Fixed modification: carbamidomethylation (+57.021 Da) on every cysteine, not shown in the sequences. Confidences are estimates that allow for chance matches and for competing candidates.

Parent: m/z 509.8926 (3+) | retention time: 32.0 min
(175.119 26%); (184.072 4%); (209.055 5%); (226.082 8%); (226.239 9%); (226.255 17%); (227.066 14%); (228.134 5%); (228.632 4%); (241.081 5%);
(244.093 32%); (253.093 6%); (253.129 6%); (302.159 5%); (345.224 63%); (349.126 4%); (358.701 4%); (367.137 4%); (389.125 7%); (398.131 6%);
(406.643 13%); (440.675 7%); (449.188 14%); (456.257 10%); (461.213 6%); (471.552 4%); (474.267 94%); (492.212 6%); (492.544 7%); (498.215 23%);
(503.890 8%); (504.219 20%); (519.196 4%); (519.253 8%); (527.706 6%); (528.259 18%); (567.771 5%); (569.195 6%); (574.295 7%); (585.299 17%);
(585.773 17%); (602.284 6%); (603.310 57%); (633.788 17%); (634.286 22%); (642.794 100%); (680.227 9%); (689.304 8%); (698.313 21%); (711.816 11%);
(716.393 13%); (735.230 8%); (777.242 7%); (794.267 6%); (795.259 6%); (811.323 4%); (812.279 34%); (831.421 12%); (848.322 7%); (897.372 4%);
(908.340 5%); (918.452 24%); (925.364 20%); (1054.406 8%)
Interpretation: DQNDHSDLEEGIR 99%
Modifications: none
Molecular formula: C60H94N20O27
Theoretical neutral mass: 1526.6597 Da
Share of listed intensity explained: 80%
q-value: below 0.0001
Peak identities: 175.12 y(1)+; 226.08 b(2)-H2O+; 227.07 b(2)-NH3+; 228.63 y(4)-H2O++; 244.09 b(2)+; 253.09 int DH; 302.16 y(5)++; 345.22 y(3)+; 349.13 b(6)++; 358.70 y(6)++; 367.14 int NDH; 398.13 b(7)-NH3++; 406.64 b(7)++; 456.26 y(4)-H2O+; 471.55 y(12)+++; 474.27 y(4)+; 503.89 prec-H2O+++; 504.22 prec-NH3+++; 519.20 b(9)-NH3++; 519.25 y(9)-H2O++; 527.71 b(9)++; 528.26 y(9)++; 585.30 y(5)-H2O+; 585.77 y(10)++; 603.31 y(5)+; 633.79 y(11)-H2O++; 634.29 y(11)-NH3++; 642.79 y(11)++; 680.23 b(6)-NH3+; 698.31 y(12)-NH3++; 716.39 y(6)+; 794.27 b(7)-H2O+; 795.26 b(7)-NH3+; 812.28 b(7)+; 831.42 y(7)+; 897.37 a(8)+; 908.34 b(8)-NH3+; 918.45 y(8)+; 925.36 b(8)+; 1054.41 b(9)+

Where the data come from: Biological source: Arabidopsis thaliana. Sample details: strain: Col-0; genotype: wild type; material: root; treatment: abscisic acid (ABA); dose: 50 µM; time: 0 min; extract: phosphopeptide enrichment (HAMMOC). Enzyme used for proteolysis: trypsin. Setup: Q Exactive, HCD.